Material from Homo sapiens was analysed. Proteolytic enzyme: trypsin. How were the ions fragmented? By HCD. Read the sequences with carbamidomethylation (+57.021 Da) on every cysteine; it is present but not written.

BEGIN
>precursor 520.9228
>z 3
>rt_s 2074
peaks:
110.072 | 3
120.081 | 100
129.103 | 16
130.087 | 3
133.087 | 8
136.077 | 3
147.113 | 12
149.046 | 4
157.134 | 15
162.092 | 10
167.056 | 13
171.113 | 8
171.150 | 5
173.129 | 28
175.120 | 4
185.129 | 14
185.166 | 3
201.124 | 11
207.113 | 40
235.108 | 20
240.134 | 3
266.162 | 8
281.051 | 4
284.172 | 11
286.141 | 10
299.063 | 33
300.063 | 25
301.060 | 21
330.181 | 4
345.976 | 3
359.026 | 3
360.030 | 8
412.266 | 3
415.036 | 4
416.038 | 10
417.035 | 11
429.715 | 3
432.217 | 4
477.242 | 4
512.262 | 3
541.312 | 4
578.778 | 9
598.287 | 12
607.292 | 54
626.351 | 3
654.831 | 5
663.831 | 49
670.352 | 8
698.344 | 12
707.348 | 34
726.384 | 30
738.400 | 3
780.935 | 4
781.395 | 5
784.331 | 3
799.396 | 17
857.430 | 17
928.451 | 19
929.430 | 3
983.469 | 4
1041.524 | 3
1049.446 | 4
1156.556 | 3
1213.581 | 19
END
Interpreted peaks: 147.113 (y1), 284.172 (y2), 412.266 (y3), 541.312 (y4), 670.352 (y5), 799.396 (y6), 1041.524 (y8), 1156.556 (y9), 578.778 (y9 2+), 1213.581 (y10), 607.292 (y10 2+), 663.831 (y11 2+), 707.348 (y12 2+), 235.108 (b2), 129.103 (y1-H2O), 130.087 (y1-NH3), 266.162 (y2-H2O), 512.262 (y8-H2O 2+), 598.287 (y10-H2O 2+), 654.831 (y11-H2O 2+), 698.344 (y12-H2O 2+), 330.181 (b3-H2O), 207.113 (a2), 171.113 (IG internal), 173.129 (SI-CO internal), 201.124 (SI internal), 286.141 (IGD internal), 110.072 (imm H), 120.081 (imm F)
Likeliest peptide: FSIGDLQ(+0.98)EEEKHK, very high
Modifications: deamidation on Q7
Elemental formula: C68H105N17O25
Share of listed intensity explained: 62%
Cleavages seen: 11 of 12
Protein: MAP3K12-binding inhibitory protein 1 (MBIP, Q9NS73)
Location: 119-131
Species: Homo sapiens